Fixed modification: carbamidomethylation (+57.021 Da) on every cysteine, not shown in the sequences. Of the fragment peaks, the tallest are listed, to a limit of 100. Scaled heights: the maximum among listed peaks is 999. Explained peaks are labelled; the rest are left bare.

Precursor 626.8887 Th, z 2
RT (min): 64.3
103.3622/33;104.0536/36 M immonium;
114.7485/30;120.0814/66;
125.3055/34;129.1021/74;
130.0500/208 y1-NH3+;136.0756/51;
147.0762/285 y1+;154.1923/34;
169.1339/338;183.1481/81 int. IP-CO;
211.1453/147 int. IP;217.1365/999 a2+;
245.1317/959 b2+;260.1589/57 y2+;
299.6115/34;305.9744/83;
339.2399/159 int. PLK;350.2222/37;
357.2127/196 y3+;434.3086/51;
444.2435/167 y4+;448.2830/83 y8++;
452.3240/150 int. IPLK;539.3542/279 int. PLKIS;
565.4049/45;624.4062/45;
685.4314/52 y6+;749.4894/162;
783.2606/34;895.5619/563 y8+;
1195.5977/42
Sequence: IMIPLKISPLQ
Match confidence: 0.99
Runners-up: n/a
PTMs: none; Formula: C59H105N13O14S; Mass error: +0.3 ppm; Order not fixed by the main ion series: I1-M2, P4-L5, K6-I7

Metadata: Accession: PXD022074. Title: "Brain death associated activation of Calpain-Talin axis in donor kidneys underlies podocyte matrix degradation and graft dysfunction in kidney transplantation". The sample originates from Homo sapiens. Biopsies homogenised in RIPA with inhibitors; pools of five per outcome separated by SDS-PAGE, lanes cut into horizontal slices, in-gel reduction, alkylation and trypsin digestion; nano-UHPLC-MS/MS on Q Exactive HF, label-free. Conditions of this sample: run type: fraction series; material: kidney cortex biopsy, pooled; fraction: gel slice 18. Digested with trypsin. Acquired on Q Exactive HF.